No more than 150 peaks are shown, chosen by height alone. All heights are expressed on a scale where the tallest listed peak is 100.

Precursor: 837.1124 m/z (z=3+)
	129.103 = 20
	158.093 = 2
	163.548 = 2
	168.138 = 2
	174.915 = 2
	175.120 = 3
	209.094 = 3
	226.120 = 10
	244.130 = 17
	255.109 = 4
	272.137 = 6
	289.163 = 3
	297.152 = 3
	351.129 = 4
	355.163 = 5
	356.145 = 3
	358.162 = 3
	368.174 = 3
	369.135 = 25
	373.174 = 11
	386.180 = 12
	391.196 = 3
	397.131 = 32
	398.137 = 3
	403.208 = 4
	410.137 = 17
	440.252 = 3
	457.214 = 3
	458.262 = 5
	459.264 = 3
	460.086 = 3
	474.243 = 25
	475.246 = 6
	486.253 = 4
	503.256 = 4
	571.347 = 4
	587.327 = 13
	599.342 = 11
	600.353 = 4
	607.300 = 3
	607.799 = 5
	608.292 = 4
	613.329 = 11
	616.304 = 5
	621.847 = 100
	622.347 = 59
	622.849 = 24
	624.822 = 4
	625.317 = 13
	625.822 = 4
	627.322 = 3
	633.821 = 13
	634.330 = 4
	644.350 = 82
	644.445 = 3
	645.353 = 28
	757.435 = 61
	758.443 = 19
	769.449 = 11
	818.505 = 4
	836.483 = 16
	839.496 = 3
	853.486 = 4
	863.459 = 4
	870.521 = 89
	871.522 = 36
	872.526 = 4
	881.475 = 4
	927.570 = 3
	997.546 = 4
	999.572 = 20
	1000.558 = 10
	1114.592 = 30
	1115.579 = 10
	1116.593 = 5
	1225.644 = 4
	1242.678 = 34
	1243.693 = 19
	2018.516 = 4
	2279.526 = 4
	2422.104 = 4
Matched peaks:
y1 175.120
y2 289.163
y3 403.208
y4 474.243
y5 587.327
y6 644.350
y7 757.435
y8 870.521
y9 999.572
y10 1114.592
y11 1242.678
y11++ 621.847
y1-NH3 158.093
y2-NH3 272.137
y3-NH3 386.180
y4-NH3 457.214
y6-NH3 627.322
y8-NH3 853.486
y11-NH3++ 613.329
internal-KD 244.130
internal-KDE-H2O 355.163
internal-DEI 358.162
internal-KDE 373.174
y4 13C 475.246
y11++ 13C 622.347
y11++ 13C2 622.849
y6 13C 645.353
y7 13C 758.443
y8 13C 871.522
y8 13C2 872.526
Potential peptides:
  (carb)-YVMVRFKGSRKDEILGIANNR (prob. 90%)
PTMs: carbamylation on the N-terminus; Formula: C109H181N35O31S; Precursor mass error: -9.1 ppm; Matched intensity: 68%; Backbone bonds with an ion: 11 of 20; Source protein: Fermitin family homolog 3 (FERMT3, Q86UX7); Protein's organism: Homo sapiens; Neutral mass: 2508.315 Da; Order not fixed by the main ion series: Y1-R10

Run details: The sample was obtained from Homo sapiens. Fragmentation used: HCD.